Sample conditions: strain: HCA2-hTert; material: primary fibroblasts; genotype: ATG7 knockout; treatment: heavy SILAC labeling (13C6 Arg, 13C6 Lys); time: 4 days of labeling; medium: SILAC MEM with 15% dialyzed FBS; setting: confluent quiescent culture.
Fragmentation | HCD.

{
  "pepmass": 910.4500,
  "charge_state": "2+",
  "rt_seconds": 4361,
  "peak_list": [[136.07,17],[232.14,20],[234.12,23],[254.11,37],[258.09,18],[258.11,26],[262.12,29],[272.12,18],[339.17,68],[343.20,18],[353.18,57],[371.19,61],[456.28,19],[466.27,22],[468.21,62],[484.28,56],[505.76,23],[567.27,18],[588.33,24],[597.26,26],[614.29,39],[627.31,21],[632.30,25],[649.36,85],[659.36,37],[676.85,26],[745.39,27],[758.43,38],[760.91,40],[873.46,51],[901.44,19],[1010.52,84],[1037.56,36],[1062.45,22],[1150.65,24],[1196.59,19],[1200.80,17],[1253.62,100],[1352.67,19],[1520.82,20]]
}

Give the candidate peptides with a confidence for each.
{"[Gln->pyro-Glu]-QVQEVGWHDVAGWLGR": 0.99}

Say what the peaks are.
y2 at 232.14, b3 at 339.17, b4 at 468.21, y9 2+ at 505.76, b5 at 567.27, y5 at 588.33, y11 2+ at 627.31, y6 at 659.36, y12 2+ at 676.85, y7 at 758.43, y8 at 873.46, p-H2O 2+ at 901.44, y9 at 1010.52, b9 at 1062.45, y10 at 1196.59, y11 at 1253.62, y12 at 1352.67